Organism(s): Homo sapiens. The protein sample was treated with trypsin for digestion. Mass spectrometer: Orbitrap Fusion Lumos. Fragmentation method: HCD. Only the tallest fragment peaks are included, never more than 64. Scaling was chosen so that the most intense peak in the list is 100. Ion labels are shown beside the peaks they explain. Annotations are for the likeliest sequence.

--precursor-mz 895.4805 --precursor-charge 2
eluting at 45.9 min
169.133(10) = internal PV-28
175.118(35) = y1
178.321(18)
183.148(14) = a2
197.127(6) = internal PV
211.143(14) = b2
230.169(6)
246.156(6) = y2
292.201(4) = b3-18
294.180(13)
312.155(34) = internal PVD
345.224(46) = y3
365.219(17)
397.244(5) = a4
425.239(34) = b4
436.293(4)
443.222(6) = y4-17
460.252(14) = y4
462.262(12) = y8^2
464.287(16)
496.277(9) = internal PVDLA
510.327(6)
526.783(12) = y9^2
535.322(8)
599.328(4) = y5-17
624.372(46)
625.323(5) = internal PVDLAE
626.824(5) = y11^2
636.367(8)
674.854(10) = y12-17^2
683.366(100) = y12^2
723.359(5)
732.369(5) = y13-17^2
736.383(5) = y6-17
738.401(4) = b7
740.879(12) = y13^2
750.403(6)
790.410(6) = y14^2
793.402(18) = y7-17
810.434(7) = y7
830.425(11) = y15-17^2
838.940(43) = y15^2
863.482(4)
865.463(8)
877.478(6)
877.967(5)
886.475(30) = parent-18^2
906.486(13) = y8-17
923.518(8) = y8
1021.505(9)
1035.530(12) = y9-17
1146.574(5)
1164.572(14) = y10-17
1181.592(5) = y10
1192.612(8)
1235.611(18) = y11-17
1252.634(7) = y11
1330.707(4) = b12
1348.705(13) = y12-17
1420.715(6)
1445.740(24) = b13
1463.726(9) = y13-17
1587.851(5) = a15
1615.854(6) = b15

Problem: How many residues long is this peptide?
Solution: The peptide has 16 residues.

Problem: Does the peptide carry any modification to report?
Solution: No, there is none to report.

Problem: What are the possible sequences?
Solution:
  LPVDLAEELGHRDVAR (very strong, 99%)

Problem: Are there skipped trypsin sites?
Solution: Uncut after R12; total 1.